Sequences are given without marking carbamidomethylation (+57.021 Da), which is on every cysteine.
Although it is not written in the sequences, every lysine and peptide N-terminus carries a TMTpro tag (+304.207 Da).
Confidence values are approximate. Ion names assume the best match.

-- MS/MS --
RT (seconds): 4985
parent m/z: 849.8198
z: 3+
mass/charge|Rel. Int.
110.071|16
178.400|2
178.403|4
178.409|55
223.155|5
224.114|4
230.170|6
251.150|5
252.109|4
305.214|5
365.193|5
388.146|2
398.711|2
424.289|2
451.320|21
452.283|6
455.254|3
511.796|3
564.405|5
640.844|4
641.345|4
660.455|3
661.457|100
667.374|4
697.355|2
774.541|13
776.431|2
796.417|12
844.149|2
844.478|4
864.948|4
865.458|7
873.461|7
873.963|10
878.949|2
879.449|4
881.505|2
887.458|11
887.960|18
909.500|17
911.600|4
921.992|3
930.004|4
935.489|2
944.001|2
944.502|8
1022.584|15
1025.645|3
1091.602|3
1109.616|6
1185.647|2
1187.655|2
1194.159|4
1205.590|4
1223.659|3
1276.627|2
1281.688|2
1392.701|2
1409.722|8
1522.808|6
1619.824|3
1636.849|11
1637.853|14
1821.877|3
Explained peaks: {"y1": 451.320, "y2": 564.405, "y3": 661.457, "y4": 774.541, "y5": 911.600, "y6": 1025.645, "b1": 452.283, "b3": 667.374, "b4": 796.417, "b5": 909.500, "b6": 1022.584, "b7": 1109.616, "b8": 1223.659, "b10": 1409.722, "b11": 1522.808, "b12": 1636.849, "b13^2+": 887.458, "b14^2+": 944.001, "b7-H2O": 1091.602, "b10-NH3": 1392.701, "b12-NH3": 1619.824, "b13-NH3^2+": 878.949, "b14-NH3^2+": 935.489, "a1": 424.289, "a5": 881.505, "prec-NH3^3+": 844.149, "internal-HL-CO": 223.155, "internal-NH-CO": 224.114, "internal-HL": 251.150, "internal-NH": 252.109, "internal-LNH": 365.193, "internal-SNGE": 388.146, "imm H": 110.071, "tag ion": 305.214, "prec-NH3^3+ isotope": 844.478, "b13-NH3^2+ isotope": 879.449, "b13^2+ isotope": 887.960, "b12 isotope": 1637.853}
Candidate sequences:
  FSQELLSNGELNHLPLK | 99%
Theoretical neutral mass: 2546.4354 Da
Matched intensity: 70%
Cleavages seen: 14 of 16
Protein match: Nucleolar transcription factor 1 (UBTF, P17480)
Species: Homo sapiens

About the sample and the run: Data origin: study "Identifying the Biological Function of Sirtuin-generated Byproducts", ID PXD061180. Organism: Homo sapiens. Conditions of this sample: strain: HCT116; material: cell lysate; extract: soluble fraction after 48-58 °C heat gradient; multiplexed treatments: water control, O-acetyl-ADP-ribose, ADP-ribose, nicotinamide, NAD, AMP (1 mM each). The enzyme used for digestion was trypsin. Spectra were recorded on Orbitrap Fusion Lumos using HCD fragmentation.